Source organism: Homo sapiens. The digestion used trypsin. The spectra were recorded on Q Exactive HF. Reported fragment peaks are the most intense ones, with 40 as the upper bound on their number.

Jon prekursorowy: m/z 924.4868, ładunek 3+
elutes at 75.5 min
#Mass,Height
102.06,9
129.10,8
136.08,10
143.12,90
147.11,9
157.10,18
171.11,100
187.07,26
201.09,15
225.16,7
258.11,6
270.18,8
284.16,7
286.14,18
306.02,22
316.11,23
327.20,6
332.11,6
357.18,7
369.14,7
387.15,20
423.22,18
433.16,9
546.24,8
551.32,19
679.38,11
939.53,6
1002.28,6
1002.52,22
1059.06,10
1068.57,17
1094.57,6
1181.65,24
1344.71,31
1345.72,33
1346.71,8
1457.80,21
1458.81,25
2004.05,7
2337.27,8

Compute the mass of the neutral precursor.
2770.439 Da; that is (m/z − 1.00728) times 3.

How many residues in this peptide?
It has 24 residues.

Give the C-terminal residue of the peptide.
K = lysine.

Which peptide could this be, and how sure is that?
AVVGEEALTSEDLLYLEFLQKFEK
Certainty: 99%
Other candidates: none found

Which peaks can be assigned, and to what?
{"b2": 171.11, "a2": 143.12, "y10 iso1": 1345.72, "y10": 1344.71, "GE internal": 187.07, "y11 iso1": 1458.81, "y9": 1181.65, "GEE internal": 316.11, "y11": 1457.80, "GEEA internal": 387.15, "y4": 551.32, "VGE internal": 286.14, "y3": 423.22, "VG internal": 157.10, "y8": 1068.57, "EA internal": 201.09, "y5": 679.38, "Y immonium": 136.08, "y1": 147.11, "TSED internal": 433.16, "E immonium": 102.06, "y1-H2O": 129.10, "b3": 270.18, "SED internal": 332.11, "b4": 327.20, "y7": 939.53}

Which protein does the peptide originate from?
V-type proton ATPase subunit B, kidney isoform (ATP6V1B1, P15313), residues 431 to 454.